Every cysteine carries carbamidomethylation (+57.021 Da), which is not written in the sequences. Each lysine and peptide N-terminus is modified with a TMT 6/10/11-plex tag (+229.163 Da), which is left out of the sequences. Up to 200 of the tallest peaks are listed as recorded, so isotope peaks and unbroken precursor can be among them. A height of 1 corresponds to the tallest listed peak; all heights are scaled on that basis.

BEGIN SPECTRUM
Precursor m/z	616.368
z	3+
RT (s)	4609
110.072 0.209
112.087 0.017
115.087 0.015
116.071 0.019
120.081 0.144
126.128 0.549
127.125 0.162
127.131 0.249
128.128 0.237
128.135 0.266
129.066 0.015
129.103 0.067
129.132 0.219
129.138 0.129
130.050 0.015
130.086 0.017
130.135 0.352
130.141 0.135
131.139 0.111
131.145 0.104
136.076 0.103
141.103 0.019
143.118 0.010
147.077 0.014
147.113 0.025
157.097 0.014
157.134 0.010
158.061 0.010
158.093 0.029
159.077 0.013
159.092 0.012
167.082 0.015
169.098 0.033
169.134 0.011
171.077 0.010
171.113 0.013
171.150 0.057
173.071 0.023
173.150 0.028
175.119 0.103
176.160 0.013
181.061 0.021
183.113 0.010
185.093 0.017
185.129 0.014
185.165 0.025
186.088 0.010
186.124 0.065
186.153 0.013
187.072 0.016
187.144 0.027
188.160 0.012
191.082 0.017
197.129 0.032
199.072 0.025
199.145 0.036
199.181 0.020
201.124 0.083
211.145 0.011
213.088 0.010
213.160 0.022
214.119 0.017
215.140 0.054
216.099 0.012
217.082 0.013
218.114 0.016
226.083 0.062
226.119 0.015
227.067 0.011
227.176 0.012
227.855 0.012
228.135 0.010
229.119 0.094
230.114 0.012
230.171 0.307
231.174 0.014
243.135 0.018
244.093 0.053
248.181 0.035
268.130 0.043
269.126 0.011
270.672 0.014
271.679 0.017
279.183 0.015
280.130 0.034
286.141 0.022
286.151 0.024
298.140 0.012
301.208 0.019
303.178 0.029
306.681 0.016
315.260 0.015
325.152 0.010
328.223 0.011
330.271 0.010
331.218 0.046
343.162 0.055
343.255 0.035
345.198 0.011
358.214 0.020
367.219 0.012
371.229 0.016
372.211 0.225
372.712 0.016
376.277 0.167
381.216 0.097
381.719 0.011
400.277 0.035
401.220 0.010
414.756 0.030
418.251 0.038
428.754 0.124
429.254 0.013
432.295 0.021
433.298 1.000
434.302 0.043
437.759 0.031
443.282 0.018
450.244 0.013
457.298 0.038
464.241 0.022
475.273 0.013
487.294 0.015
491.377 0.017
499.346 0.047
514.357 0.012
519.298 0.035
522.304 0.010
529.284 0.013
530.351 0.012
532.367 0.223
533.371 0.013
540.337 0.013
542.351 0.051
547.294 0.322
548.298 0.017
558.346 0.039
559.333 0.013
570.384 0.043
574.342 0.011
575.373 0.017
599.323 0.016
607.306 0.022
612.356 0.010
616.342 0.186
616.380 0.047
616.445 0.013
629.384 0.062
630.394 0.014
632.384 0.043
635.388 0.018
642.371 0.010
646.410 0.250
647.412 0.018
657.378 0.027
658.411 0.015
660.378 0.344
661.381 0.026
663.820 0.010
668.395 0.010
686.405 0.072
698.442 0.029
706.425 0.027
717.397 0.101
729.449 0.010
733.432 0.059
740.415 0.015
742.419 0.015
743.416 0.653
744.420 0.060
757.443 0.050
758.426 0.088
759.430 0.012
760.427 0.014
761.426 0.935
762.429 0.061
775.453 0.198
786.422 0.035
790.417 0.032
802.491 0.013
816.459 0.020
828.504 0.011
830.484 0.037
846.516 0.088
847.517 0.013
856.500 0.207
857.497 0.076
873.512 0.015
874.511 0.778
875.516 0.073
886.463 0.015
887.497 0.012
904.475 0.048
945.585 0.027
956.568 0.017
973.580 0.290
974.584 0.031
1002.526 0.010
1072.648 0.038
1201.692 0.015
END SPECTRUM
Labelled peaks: 376.28 -> y1 +K, 433.30 -> y2 +G, 532.37 -> y3 +V, 646.41 -> y4 +N, 775.45 -> y5 +E, 487.29 -> y7++ +VV, 331.22 -> b1 +T, 418.25 -> b2 +S, 547.29 -> b3 +E, 660.38 -> b4 +L, 761.43 -> b5 +T, 874.51 -> b6 +L, 973.58 -> b7 +V, 1072.65 -> b8 +V, 1201.69 -> b9 +E, 514.36 -> y3-H2O, 629.38 -> y4-NH3, 757.44 -> y5-H2O, 758.43 -> y5-NH3, 956.57 -> y7-NH3, 706.43 -> y11-H2O++, 529.28 -> b3-H2O, 642.37 -> b4-H2O, 743.42 -> b5-H2O, 856.50 -> b6-H2O, 519.30 -> a3, 632.38 -> a4, 733.43 -> a5, 846.52 -> a6, 945.59 -> a7, 129.10 -> internal-VG-CO, 157.10 -> internal-VG, 171.15 -> internal-VV-CO, 185.17 -> internal-LV-CO, 186.12 -> internal-NV-CO, 187.14 -> internal-LT-CO, 197.13 -> internal-LT-H2O, 199.07 -> internal-SE-H2O, 199.15 -> internal-VV, 201.12 -> internal-VE-CO, 213.16 -> internal-LV, 214.12 -> internal-NV, 215.14 -> internal-LT, 216.10 -> internal-EN-CO, 217.08 -> internal-SE, 226.08 -> internal-EN-H2O, 229.12 -> internal-VE, 243.14 -> internal-EL, 244.09 -> internal-EN, 325.15 -> internal-VEN-H2O, 328.22 -> internal-LTL, 343.16 -> internal-VEN, 230.17 -> tag ion, 126.13 -> tag reporter, 127.13 -> tag reporter, 127.13 -> tag reporter, 128.13 -> tag reporter, 128.14 -> tag reporter, 129.13 -> tag reporter, 129.14 -> tag reporter, 130.14 -> tag reporter, 130.14 -> tag reporter, 131.14 -> tag reporter, 131.15 -> tag reporter, 231.17 -> tag ion M+1, 434.30 -> y2 M+1, 533.37 -> y3 M+1, 548.30 -> b3 M+1, 647.41 -> y4 M+1, 661.38 -> b4 M+1, 744.42 -> b5-H2O M+1, 759.43 -> y5-NH3 M+1, 762.43 -> b5 M+1, 847.52 -> a6 M+1, 857.50 -> b6-H2O M+1, 875.52 -> b6 M+1, 974.58 -> b7 M+1
Proposed sequence: TSELTLVVENVGK, 99%
PTMs: only the fixed ones
Chemical formula: C76[13C]8H145N17[15N]2O26
Monoisotopic mass: 1846.0817 Da
Protein match: DNA-binding protein modulo (mod, P13469)
Position in protein: 337-349
Organism: Drosophila melanogaster
Measured neutral mass: 1846.082 Da
Order not shown by the fragments: none

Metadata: Species sampled: Drosophila melanogaster. Digestion: trypsin. Fragmentation = HCD.